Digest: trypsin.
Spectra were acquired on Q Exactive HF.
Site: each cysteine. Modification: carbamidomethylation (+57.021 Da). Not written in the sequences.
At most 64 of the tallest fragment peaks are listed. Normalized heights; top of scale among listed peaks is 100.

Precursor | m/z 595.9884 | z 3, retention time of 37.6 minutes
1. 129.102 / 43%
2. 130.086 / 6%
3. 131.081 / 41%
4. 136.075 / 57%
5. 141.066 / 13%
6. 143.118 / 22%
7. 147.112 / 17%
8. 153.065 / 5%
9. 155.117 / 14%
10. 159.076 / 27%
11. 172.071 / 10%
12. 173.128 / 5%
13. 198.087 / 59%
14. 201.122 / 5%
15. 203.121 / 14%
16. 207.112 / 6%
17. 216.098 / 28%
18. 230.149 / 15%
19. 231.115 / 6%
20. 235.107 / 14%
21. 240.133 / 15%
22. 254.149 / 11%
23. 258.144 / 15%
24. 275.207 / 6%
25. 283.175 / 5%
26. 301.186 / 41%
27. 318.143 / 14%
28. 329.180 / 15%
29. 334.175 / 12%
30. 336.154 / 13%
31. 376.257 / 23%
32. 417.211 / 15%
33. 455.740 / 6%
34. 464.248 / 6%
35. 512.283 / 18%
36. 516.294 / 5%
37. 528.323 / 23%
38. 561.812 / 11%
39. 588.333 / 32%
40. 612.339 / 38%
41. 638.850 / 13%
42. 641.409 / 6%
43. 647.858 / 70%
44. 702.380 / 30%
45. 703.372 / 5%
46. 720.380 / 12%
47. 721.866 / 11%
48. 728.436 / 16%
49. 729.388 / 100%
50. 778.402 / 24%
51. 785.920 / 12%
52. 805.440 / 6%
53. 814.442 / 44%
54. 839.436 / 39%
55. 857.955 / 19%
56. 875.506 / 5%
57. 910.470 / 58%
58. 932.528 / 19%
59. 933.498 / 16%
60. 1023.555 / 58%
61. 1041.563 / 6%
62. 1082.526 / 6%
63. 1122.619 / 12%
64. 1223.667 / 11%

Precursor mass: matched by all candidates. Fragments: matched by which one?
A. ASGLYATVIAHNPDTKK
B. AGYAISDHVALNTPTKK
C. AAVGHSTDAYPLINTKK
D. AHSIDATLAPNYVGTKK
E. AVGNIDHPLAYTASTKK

Result: A, ASGLYATVIAHNPDTKK.

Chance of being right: 99%
Peak identities: 129.10 (y(1)-H2O), 130.09 (y(1)-NH3), 131.08 (a(2)), 136.08 (Y immonium), 141.07 (b(2)-H2O), 147.11 (y(1)), 159.08 (b(2)), 173.13 (internal-TV-CO), 198.09 (b(3)-H2O), 201.12 (internal-TV), 207.11 (internal-YA-CO), 216.10 (b(3)), 230.15 (internal-TK), 235.11 (internal-YA), 240.13 (internal-SGL-H2O), 258.14 (internal-SGL), 275.21 (y(2)), 301.19 (a(4)), 318.14 (internal-YAT-H2O), 329.18 (b(4)), 334.18 (internal-GLY), 336.15 (internal-YAT), 376.26 (y(3)), 455.74 (y(8)++), 512.28 (y(9)++), 561.81 (y(10)++), 588.33 (y(5)), 612.34 (y(11)++), 638.85 (y(12)-H2O++), 647.86 (y(12)++), 702.38 (y(6)), 720.38 (y(13)-H2O++), 729.39 (y(13)++), 805.44 (y(15)-H2O++), 814.44 (y(15)++), 839.44 (y(7)), 857.96 (y(16)++), 910.47 (y(8)), 1023.56 (y(9)), 1122.62 (y(10)), 1223.67 (y(11))